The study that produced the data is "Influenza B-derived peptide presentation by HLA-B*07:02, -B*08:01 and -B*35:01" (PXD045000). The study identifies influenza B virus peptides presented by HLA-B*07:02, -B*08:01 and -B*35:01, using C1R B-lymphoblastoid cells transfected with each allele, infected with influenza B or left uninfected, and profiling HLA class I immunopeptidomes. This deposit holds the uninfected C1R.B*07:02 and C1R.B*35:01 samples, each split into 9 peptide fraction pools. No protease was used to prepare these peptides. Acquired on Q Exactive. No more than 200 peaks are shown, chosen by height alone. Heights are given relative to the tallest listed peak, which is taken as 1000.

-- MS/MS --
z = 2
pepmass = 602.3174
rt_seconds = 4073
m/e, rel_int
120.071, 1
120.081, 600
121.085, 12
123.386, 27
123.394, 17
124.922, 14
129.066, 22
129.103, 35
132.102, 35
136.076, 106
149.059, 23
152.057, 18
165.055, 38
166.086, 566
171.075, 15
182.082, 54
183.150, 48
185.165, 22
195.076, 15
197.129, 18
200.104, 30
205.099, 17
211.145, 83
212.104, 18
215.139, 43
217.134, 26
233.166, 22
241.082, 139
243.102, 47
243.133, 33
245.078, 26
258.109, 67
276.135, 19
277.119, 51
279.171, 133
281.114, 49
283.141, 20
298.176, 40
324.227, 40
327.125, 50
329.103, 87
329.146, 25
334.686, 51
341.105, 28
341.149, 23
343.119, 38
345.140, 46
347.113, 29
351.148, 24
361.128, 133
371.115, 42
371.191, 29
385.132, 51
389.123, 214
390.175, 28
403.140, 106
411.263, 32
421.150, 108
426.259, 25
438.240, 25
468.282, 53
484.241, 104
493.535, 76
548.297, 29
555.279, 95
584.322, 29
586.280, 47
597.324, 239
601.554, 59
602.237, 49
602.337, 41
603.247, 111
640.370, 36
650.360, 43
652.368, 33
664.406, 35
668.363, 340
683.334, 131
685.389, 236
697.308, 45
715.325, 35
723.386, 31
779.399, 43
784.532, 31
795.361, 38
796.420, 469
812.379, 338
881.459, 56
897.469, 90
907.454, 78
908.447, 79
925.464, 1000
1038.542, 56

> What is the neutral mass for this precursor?
1202.620 Da, i.e. (m/z − 1.00728) × 2.

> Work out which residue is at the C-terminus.
Phenylalanine, i.e. F.

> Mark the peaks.
* 166.086 = y1
* 279.171 = y2
* 211.145 = b2
* 324.227 = b3
* 411.263 = b4
* 468.282 = b5
* 597.324 = b6
* 668.363 = b7
* 796.420 = b8
* 925.464 = b9
* 1038.542 = b10
* 779.399 = b8-NH3
* 907.454 = b9-H2O
* 183.150 = a2
* 640.370 = a7
* 897.469 = a9
* 200.104 = internal-AQ
* 215.139 = internal-EL-CO
* 243.133 = internal-EL
* 258.109 = internal-QE
* 298.176 = internal-PIS
* 329.146 = internal-EAQ
* 345.140 = internal-SGEA
* 371.191 = internal-QEL
* 484.241 = internal-PISGE
* 555.279 = internal-PISGEA
* 120.081 = imm F
* 121.085 = imm F isotope

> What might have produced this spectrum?
IPISGEAQELF 99%

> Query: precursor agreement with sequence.
Theory gives m/z 602.3164; the error is then +1.6 ppm.

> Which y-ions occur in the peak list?
y1 and y2.

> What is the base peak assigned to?
Assignment for m/z 925.464: b9, i.e. the first 9 residues (IPISGEAQE), charge 1+.